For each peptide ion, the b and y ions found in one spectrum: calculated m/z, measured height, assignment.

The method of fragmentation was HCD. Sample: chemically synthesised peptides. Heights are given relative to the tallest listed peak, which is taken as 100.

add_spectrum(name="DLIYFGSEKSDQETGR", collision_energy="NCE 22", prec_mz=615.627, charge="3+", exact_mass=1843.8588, ions=[(752.339,100,"y13^2+"),(670.807,49,"y12^2+"),(808.881,41,"y14^2+"),(597.273,33,"y11^2+"),(229.118,31,"b2"),(342.202,22,"b3"),(505.266,6,"b4"),(568.763,3,"y10^2+"),(652.334,3,"b5"),(590.289,2,"y5"),(792.348,1,"y7")])

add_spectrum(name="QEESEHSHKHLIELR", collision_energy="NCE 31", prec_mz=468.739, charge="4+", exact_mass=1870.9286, ions=[(530.330,100,"y4"),(495.936,75,"y12^3+"),(417.246,74,"y3"),(390.740,71,"y6^2+"),(643.414,69,"y5"),(288.203,64,"y2"),(566.833,41,"y9^2+"),(538.950,36,"y13^3+"),(423.911,35,"y10^3+"),(780.473,26,"y6"),(635.362,19,"y10^2+"),(175.119,17,"y1"),(523.317,16,"y8^2+"),(454.787,12,"y7^2+"),(581.964,11,"y14^3+"),(466.925,9,"y11^3+"),(378.224,8,"y9^3+"),(743.400,8,"y12^2+"),(908.568,6,"y7"),(322.211,5,"y5^2+"),(699.884,4,"y11^2+"),(258.108,3,"b2"),(265.668,3,"y4^2+"),(964.375,3,"b8"),(370.646,2,"b6^2+"),(349.214,1,"y8^3+"),(1045.626,1,"y8")])

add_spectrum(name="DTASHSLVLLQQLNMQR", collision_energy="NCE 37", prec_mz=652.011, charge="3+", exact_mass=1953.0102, ions=[(811.394,100,"b8"),(789.404,67,"y6"),(661.345,64,"y5"),(548.261,58,"y4"),(712.326,51,"b7"),(924.479,51,"b9"),(917.462,46,"y7"),(599.242,38,"b6"),(175.119,27,"y1"),(434.218,18,"y3"),(512.210,13,"b5"),(303.178,12,"y2"),(1030.546,11,"y8"),(1037.563,10,"b10"),(1143.630,4,"y9"),(217.082,3,"b2"),(462.743,3,"b9^2+"),(375.151,2,"b4"),(406.201,2,"b8^2+"),(826.427,2,"b15^2+"),(1165.621,2,"b11"),(356.667,1,"b7^2+"),(647.344,1,"b12^2+")])

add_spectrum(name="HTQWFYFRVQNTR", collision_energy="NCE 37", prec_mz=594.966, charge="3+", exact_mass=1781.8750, ions=[(823.415,100,"y12^2+"),(772.891,72,"y11^2+"),(239.114,48,"b2"),(175.119,41,"y1"),(708.862,41,"y10^2+"),(617.337,28,"y5"),(615.823,26,"y9^2+"),(518.268,18,"y4"),(542.288,14,"y8^2+"),(390.210,7,"y3"),(553.252,7,"b4"),(700.320,7,"b5"),(276.167,6,"y2"),(460.757,6,"y7^2+"),(367.172,3,"b3"),(387.222,2,"y6^2+"),(754.365,1,"b11^2+")])

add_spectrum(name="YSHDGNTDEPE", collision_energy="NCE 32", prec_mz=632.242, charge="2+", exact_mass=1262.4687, ions=[(245.113,100,"y2"),(1019.370,26,"b9"),(890.328,12,"b8"),(674.253,5,"b6"),(148.060,4,"y1"),(503.188,4,"b4"),(388.162,3,"b3"),(775.301,3,"b7"),(445.667,2,"b8^2+"),(560.210,2,"b5")])

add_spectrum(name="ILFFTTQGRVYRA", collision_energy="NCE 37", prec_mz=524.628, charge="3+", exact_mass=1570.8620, ions=[(673.354,100,"y11^2+"),(599.820,39,"y10^2+"),(729.896,27,"y12^2+"),(526.286,22,"y9^2+"),(227.175,19,"b2"),(475.762,3,"y8^2+"),(508.288,3,"y4"),(849.469,3,"y7"),(246.156,2,"y2"),(409.219,2,"y3"),(425.238,2,"y7^2+"),(1051.564,1,"y9")])

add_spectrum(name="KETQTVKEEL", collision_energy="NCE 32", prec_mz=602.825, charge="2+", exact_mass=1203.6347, ions=[(687.367,100,"b6"),(537.277,97,"b9^2+"),(518.282,83,"y4"),(472.756,56,"b8^2+"),(947.504,46,"y8"),(132.102,34,"y1"),(258.145,32,"b2"),(815.462,32,"b7"),(718.398,27,"y6"),(944.505,27,"b8"),(1076.547,25,"y9"),(617.350,24,"y5"),(359.193,17,"b3"),(588.299,17,"b5"),(487.251,14,"b4"),(261.145,10,"y2"),(390.187,10,"y3"),(846.457,8,"y7"),(1073.547,7,"b9")])

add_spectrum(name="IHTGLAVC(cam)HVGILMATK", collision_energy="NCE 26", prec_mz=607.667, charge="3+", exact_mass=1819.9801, ions=[(785.926,100,"y15^2+"),(251.150,50,"b2"),(733.428,33,"y7"),(735.402,20,"y14^2+"),(495.253,13,"b9^2+"),(832.496,12,"y8"),(352.198,9,"b3"),(544.787,9,"b10^2+"),(485.281,7,"y9^2+"),(147.113,6,"y1"),(248.160,6,"y2"),(565.296,6,"y10^2+"),(650.349,6,"y12^2+"),(969.555,6,"y9"),(1129.586,6,"y10"),(319.198,5,"y3"),(450.238,5,"y4"),(563.322,5,"y5"),(573.298,5,"b11^2+"),(686.382,5,"b13^2+"),(706.891,3,"y13^2+"),(787.421,3,"b15^2+"),(614.831,2,"y11^2+"),(692.409,2,"b7"),(852.440,2,"b8"),(854.455,2,"y16^2+"),(629.840,1,"b12^2+")])

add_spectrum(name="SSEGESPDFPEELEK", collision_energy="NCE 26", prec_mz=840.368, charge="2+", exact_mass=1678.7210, ions=[(1103.526,100,"y9"),(1190.558,58,"y10"),(744.377,51,"y6"),(891.446,19,"y7"),(1376.622,17,"y12"),(577.210,15,"b6"),(490.178,14,"b5"),(552.266,12,"y9^2+"),(595.782,9,"y10^2+"),(1006.473,9,"y8"),(175.071,8,"b2"),(361.135,8,"b4"),(389.239,8,"y3"),(936.358,8,"b9"),(276.155,6,"y2"),(304.114,6,"b3"),(753.336,6,"y13^2+"),(1319.600,6,"y11"),(147.113,5,"y1"),(518.282,5,"y4"),(647.325,2,"y5"),(789.290,2,"b8"),(1505.664,2,"y13"),(796.852,1,"y14^2+"),(1291.496,1,"b12")])